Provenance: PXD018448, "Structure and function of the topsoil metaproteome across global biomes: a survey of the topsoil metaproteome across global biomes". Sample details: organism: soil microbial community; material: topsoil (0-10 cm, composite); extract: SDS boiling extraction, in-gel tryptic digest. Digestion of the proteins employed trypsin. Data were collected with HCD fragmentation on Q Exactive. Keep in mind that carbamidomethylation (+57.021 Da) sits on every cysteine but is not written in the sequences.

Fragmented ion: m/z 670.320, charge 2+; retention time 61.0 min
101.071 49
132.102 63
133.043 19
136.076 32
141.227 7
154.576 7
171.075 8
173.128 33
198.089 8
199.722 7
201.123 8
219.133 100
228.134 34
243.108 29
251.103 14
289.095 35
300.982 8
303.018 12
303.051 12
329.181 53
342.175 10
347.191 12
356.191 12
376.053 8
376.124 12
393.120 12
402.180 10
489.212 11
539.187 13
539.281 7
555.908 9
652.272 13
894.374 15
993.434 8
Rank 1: YSCQLNQVQSL - 99%
Chemical formula: C56H90N16O20S
Bonds covered: 7 of 10
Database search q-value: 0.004
Precursor neutral mass: 1338.625 Da
Termini: one end was not made by the enzyme
Order not shown by the fragments: Y1-S2, C3-Q4, N6-Q7
Peak identities: 101.071 = Imm-Q | 132.102 = y1 | 133.043 = Imm-C(cam) | 136.076 = Imm-Y | 201.123 = y2-H2O | 219.133 = y2 | 228.134 = internal-LN | 243.108 = internal-NQ | 251.103 = b2 | 289.095 = internal-CQ | 329.181 = y3-H2O | 342.175 = internal-NQV | 347.191 = y3 | 356.191 = internal-QLN | 393.120 = b3-H2O | 402.180 = internal-CQL | 489.212 = internal-SCQL | 539.187 = b4 | 652.272 = b5 | 894.374 = b7 | 993.434 = b8